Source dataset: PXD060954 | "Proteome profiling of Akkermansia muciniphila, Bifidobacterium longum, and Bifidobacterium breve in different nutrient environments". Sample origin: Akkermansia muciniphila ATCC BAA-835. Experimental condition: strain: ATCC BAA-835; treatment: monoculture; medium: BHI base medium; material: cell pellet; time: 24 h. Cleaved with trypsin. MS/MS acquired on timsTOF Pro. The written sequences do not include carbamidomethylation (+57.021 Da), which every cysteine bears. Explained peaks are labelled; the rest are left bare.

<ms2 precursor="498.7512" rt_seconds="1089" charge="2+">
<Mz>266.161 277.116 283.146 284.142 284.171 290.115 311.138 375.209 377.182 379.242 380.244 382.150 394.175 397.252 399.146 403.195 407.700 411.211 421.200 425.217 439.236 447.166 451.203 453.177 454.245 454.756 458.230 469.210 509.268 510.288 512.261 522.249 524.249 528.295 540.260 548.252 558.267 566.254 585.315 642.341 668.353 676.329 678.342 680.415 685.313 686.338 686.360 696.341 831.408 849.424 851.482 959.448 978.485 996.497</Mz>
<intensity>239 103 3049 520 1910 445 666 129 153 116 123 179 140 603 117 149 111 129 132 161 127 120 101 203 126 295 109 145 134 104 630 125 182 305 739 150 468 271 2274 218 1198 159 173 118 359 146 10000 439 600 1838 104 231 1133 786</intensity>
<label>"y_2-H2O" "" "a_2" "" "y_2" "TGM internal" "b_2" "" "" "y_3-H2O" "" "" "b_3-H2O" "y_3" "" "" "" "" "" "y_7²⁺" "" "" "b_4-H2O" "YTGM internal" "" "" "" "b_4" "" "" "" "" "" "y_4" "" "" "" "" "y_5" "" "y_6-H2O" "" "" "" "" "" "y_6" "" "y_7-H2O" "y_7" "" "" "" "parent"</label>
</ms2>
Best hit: FYTGMIHK [99%]
Monoisotopic mass: 995.4899 Da
Precursor error: -2.0 ppm
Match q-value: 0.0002
Organism: Akkermansia muciniphila
Measured neutral mass: 995.488 Da
Stretches of unproven order: H7-K8